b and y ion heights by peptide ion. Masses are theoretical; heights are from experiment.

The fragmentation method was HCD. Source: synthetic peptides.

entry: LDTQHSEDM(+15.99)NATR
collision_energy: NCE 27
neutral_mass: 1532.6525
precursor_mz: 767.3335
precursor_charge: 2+
mass_to_charge: [653.278, 939.384, 538.725, 1076.443, 595.283, 608.282, 710.792, 926.385, 852.352]
relInt: [1000, 857, 571, 571, 428, 286, 286, 286, 143]
ion: ["y11++", "y8", "y9++", "y9", "b5", "y5", "y12++", "b8", "y7"]

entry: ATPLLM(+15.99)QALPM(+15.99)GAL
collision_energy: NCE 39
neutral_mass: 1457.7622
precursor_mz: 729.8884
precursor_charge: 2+
mass_to_charge: [504.249, 132.102, 203.139, 407.196, 842.444, 383.229, 173.092, 270.145, 496.313, 955.528, 617.333, 771.407, 260.160, 643.348]
relInt: [1000, 310, 170, 160, 150, 140, 120, 120, 90, 80, 70, 70, 60, 60]
ion: ["y5", "y1", "y2", "y4", "b8", "b4", "b2", "b3", "b5", "b9", "y6", "b7", "y3", "b6"]

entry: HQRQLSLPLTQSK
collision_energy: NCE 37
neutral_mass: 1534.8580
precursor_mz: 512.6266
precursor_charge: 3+
mass_to_charge: [673.388, 375.704, 432.246, 463.251, 863.485, 234.145, 480.772, 337.198, 332.188, 147.113, 576.335, 750.401, 537.314, 275.646, 362.203, 422.226, 266.125, 550.284, 699.907, 587.838, 663.369, 786.472, 873.504]
relInt: [1000, 950, 780, 540, 540, 490, 360, 340, 330, 310, 270, 260, 240, 220, 200, 130, 110, 100, 60, 50, 50, 30, 30]
ion: ["y6", "b6++", "b7++", "y4", "b7", "y2", "b8++", "y6++", "b5++", "y1", "y5", "b6", "b9++", "b4++", "y3", "b3", "b2", "b4", "y12++", "b10++", "b5", "y7", "y8"]

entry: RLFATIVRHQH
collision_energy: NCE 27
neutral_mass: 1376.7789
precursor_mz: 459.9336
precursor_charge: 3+
mass_to_charge: [611.862, 156.077, 547.833, 479.303, 589.346, 676.364, 488.298, 702.430, 577.295, 611.346, 284.135, 338.686, 417.261, 421.194, 789.448, 554.804, 395.228, 445.751, 890.495, 957.599, 295.176]
relInt: [1000, 760, 360, 220, 170, 120, 80, 80, 70, 60, 40, 40, 40, 40, 40, 30, 20, 20, 20, 20, 10]
ion: ["b10++", "y1", "b9++", "b8++", "b5", "y5", "b4", "b6", "y4", "y10++", "y2", "y5++", "b3", "y3", "y6", "y9++", "y6++", "y7++", "y7", "b8", "b5++"]

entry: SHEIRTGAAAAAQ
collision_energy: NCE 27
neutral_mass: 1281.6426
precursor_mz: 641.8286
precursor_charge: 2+
mass_to_charge: [533.275, 568.794, 497.757, 225.098, 1136.581, 1065.544, 462.238, 994.506, 147.076, 1058.559, 354.141, 923.469, 218.114, 929.516, 852.432, 289.151, 426.720, 467.225, 623.326, 816.432, 781.395]
relInt: [1000, 670, 420, 150, 140, 130, 110, 100, 90, 90, 60, 50, 40, 40, 30, 20, 20, 20, 20, 20, 10]
ion: ["b11++", "b12++", "b10++", "b2", "b12", "b11", "b9++", "b10", "y1", "y11", "b3", "b9", "y2", "y10", "b8", "y3", "b8++", "b4", "b5", "y9", "b7"]

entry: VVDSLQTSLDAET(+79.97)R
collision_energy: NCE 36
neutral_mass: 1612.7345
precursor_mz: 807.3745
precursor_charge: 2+
mass_to_charge: [199.144, 175.119, 314.171, 401.203, 972.403, 556.213, 871.356, 671.240, 1415.605, 356.133, 784.324]
relInt: [1000, 820, 700, 560, 490, 450, 300, 240, 130, 120, 110]
ion: ["b2", "y1", "b3", "b4", "y8", "y4", "y7", "y5", "y12", "y2", "y6"]

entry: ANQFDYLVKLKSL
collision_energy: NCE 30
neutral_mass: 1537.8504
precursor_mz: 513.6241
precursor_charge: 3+
mass_to_charge: [539.829, 613.363, 186.087, 588.408, 687.476, 219.134, 482.315, 677.392, 347.229, 800.560, 460.313, 400.784, 963.624, 132.102, 314.146, 1078.651, 344.242, 734.414, 294.708, 461.214]
relInt: [1000, 960, 590, 460, 440, 430, 430, 320, 250, 240, 200, 180, 150, 120, 120, 120, 110, 110, 60, 40]
ion: ["y9++", "y10++", "b2", "y5", "y6", "y2", "y8++", "y11++", "y3", "y7", "y4", "y7++", "y8", "y1", "b3", "y9", "y6++", "y12++", "y5++", "b4"]

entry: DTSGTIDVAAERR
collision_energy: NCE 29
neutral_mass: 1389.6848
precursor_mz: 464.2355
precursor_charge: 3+
mass_to_charge: [587.812, 544.296, 351.206, 217.082, 465.262, 515.786, 408.720, 175.119, 331.220, 166.114, 602.337, 638.336]
relInt: [1000, 360, 180, 100, 100, 90, 60, 40, 40, 10, 10, 10]
ion: ["y11++", "y10++", "y6++", "b2", "y8++", "y9++", "y7++", "y1", "y2", "y2++", "y5", "y12++"]

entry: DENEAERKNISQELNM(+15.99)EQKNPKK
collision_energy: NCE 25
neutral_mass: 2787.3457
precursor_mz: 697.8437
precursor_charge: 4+
mass_to_charge: [848.766, 767.737, 795.401, 881.421, 147.113, 245.077, 600.286, 810.752, 701.044, 851.943, 372.261, 488.162, 543.744, 744.058, 751.885, 772.353, 806.371, 828.895, 885.916, 908.965, 359.120, 371.732, 486.723, 614.398, 639.958, 1023.955]
relInt: [1000, 750, 667, 667, 500, 417, 417, 417, 250, 250, 167, 167, 167, 167, 167, 167, 167, 167, 167, 167, 83, 83, 83, 83, 83, 83]
ion: ["y21+++", "y19+++", "y13++", "b22+++", "y1", "b2", "b10++", "y20+++", "y17+++", "y14++", "y3", "b4", "b9++", "y18+++", "y12++", "b13++", "b20+++", "b14++", "b15++", "y15++", "b3", "y6++", "b8++", "y5", "b16+++", "b17++"]

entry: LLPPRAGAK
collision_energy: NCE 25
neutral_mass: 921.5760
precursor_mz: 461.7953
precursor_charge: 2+
mass_to_charge: [348.711, 696.415, 227.175, 599.362, 405.253, 147.113]
relInt: [1000, 430, 120, 50, 40, 10]
ion: ["y7++", "y7", "b2", "y6", "y8++", "y1"]